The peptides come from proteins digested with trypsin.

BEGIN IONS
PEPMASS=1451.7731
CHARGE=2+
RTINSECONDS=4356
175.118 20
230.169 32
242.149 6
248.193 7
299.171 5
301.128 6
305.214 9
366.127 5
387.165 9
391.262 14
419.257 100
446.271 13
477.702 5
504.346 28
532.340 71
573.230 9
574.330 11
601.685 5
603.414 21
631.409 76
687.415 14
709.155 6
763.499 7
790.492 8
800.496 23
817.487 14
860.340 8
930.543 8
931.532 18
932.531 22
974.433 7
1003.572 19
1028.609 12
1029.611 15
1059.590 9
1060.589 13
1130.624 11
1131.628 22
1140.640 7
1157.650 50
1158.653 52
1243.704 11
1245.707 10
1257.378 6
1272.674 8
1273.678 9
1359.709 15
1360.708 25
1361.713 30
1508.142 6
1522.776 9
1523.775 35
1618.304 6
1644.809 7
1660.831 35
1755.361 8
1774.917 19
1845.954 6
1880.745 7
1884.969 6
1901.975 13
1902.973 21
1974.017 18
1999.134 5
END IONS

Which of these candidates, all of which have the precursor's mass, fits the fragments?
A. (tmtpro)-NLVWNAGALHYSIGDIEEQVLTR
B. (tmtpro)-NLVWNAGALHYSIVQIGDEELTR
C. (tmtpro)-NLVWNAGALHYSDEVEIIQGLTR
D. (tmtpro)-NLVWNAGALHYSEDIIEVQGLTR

The peptide is (tmtpro)-NLVWNAGALHYSDEVEIIQGLTR (C). b and y ions matched to peaks: 12 for A, 12 for B, 19 for C and 15 for D.

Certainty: 99%
Matched peaks: 419.257 [b1], 631.409 [b3], 532.340 [b2], 1158.653 [y10 iso1], 1157.650 [y10], 1361.713 [y12 iso2], 504.346 [a2], 1360.708 [y12 iso1], 800.496 [y7], 603.414 [a3], 175.118 [y1], 931.532 [b5], 1974.017 [b15], 1029.611 [y9 iso1], 1359.709 [y12], 391.262 [a1], 817.487 [b4], 687.415 [y6], 446.271 [y4], 1028.609 [y9], 574.330 [y5], 1130.624 [b8], 1243.704 [b9], 1273.678 [y11 iso1], 1522.776 [y13], 305.214 [intact tag], 1059.590 [b7], 1272.674 [y11], 301.128 [internal WN], 242.149 [internal IQ], 299.171 [internal IQG], 366.127 [internal YSD]